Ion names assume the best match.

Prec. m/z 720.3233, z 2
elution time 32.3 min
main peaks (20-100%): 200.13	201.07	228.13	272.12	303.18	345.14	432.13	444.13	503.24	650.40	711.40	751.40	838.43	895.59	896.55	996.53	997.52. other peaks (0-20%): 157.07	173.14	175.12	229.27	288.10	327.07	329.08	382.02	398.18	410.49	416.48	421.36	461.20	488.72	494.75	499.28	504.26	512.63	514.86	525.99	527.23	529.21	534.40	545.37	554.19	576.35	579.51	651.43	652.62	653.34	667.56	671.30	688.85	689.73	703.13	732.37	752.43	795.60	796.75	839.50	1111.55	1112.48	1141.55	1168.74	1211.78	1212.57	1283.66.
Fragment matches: 175.12 y1 +R, 303.18 y3 +GA, 432.13 y4 +E, 503.24 y5 +A, 650.40 y6 +F, 751.40 y7 +T, 838.43 y8 +S, 895.59 y9 +G, 996.53 y10 +T, 1111.55 y11 +D, 1283.66 y13 +DG, 157.07 b2 +VG, 272.12 b3 +D, 329.08 b4 +G, 444.13 b5 +D, 545.37 b6 +T, 228.13 y2-H2O, 671.30 b8-H2O, 711.40 prec-H2O 2+, 504.26 y5 13C, 651.43 y6 13C, 752.43 y7 13C, 839.50 y8 13C, 896.55 y9 13C, 997.52 y10 13C, 1112.48 y11 13C
Assignment: VGDGDTGSTFAEGAR - 99%
Theoretical neutral mass: 1438.6325 Da
Mass error: -0.3 ppm
Bond coverage: 12 of 14
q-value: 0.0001
Neutral mass: 1438.632 Da
Residues the ladder does not order: V1-G2, G13-A14

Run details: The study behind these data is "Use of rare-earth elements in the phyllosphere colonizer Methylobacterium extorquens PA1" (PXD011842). The biological source of the sample is Methylorubrum extorquens PA1. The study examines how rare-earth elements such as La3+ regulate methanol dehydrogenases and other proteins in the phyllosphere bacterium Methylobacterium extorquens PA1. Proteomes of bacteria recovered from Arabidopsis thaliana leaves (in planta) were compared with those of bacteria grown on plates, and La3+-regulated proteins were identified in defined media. The sample: strain: PA1; material: bacterial cells. enzyme=trypsin. Data were collected with HCD fragmentation on Orbitrap Fusion. Low-resolution MS/MS; allow 0.5 m/z on fragment masses.